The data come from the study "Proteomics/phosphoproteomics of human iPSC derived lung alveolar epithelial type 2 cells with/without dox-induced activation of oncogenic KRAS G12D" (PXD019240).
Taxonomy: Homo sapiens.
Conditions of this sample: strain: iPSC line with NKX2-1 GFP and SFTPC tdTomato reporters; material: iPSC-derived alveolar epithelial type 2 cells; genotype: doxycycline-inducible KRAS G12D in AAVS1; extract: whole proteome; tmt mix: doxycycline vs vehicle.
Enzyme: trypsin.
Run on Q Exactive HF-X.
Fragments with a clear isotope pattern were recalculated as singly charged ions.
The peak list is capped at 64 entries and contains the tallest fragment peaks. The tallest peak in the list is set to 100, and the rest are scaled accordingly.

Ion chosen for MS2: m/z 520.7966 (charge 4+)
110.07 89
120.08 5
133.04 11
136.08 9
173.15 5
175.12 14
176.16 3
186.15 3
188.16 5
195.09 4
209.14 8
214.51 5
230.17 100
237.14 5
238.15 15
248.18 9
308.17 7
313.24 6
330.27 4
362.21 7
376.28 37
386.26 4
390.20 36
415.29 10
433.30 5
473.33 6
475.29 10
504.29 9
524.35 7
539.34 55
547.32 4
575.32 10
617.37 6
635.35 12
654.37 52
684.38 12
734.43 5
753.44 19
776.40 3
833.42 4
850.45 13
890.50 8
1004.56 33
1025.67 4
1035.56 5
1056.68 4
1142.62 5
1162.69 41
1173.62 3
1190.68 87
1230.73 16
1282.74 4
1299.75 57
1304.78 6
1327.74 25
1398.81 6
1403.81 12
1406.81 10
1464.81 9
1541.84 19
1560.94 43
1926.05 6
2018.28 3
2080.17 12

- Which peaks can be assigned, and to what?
  376.28,y1
539.34,y2
654.37,y3
753.44,y4
890.50,y5
1304.78,y7
1464.81,y8
390.20,b1
776.40,b4
833.42,b5
1190.68,b6
1327.74,b7
1541.84,b9
1230.73,y6-NH3
362.21,a1
475.29,a2
1162.69,a6
1299.75,a7
2080.17,prec
209.14,int HV-CO
237.14,int HV
415.29,int GK[TMT6plex]
575.32,int C[Carbamidomethyl]GK[TMT6plex]
110.07,imm H
133.04,imm C(cam)
136.08,imm Y
230.17,cleaved tag

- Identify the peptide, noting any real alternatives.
  [TMT6plex]-C[Carbamidomethyl]ILC[Carbamidomethyl]GK[TMT6plex]HVDYK[TMT6plex]
Confidence: 99%
Runners-up: -